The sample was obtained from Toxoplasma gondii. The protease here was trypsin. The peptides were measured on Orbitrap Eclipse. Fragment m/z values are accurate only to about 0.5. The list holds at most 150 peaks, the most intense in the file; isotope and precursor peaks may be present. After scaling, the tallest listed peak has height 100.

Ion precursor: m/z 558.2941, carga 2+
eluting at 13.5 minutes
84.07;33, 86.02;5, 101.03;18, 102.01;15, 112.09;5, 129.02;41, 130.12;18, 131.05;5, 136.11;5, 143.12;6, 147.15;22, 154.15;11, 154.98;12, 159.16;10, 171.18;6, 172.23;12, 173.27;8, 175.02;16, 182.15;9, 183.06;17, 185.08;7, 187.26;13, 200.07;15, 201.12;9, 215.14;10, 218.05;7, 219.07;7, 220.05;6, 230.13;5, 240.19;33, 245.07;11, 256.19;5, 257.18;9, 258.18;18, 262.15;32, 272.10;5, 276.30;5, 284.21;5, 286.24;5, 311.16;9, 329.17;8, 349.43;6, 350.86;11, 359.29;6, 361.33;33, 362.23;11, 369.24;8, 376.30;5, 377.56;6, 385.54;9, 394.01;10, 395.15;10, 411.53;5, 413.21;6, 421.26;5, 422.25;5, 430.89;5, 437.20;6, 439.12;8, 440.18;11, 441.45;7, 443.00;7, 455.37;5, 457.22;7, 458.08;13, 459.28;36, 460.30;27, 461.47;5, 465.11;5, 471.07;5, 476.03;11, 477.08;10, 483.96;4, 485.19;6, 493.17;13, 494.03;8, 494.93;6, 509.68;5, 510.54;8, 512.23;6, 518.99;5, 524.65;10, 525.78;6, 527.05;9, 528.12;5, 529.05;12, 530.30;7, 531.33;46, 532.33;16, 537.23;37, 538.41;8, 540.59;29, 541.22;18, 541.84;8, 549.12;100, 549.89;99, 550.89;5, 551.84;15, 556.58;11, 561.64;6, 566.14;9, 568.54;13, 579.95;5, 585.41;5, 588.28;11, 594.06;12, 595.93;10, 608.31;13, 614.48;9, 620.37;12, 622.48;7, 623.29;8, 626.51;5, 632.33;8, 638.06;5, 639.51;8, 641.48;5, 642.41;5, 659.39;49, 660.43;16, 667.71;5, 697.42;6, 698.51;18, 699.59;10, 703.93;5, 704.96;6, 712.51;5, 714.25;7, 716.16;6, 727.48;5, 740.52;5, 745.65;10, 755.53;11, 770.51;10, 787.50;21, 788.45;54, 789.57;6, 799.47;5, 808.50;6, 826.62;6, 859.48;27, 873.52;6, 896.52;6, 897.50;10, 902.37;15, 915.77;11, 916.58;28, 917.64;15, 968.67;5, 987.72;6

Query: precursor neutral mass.
The expression (m/z − 1.00728) × 2 evaluates to 1114.574 Da.

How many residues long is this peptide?
A total of 10 residues.

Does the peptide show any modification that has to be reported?
No, nothing to report.

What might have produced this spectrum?
QAEQQAVVSR, probability 99%

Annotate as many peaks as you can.
101.03 [a1] | 175.02 [y1] | 182.15 [b2-H2O] | 183.06 [b2-NH3] | 200.07 [b2] | 262.15 [y2] | 311.16 [b3-H2O] | 329.17 [b3] | 361.33 [y3] | 362.23 [y3 isotope] | 439.12 [b4-H2O] | 440.18 [b4-NH3] | 457.22 [b4] | 460.30 [y4] | 461.47 [y4 isotope] | 531.33 [y5] | 532.33 [y5 isotope] | 549.12 [p-H2O++] | 585.41 [b5] | 641.48 [y6-H2O] | 642.41 [y6-NH3] | 659.39 [y6] | 660.43 [y6 isotope] | 787.50 [y7] | 916.58 [y8] | 917.64 [y8 isotope]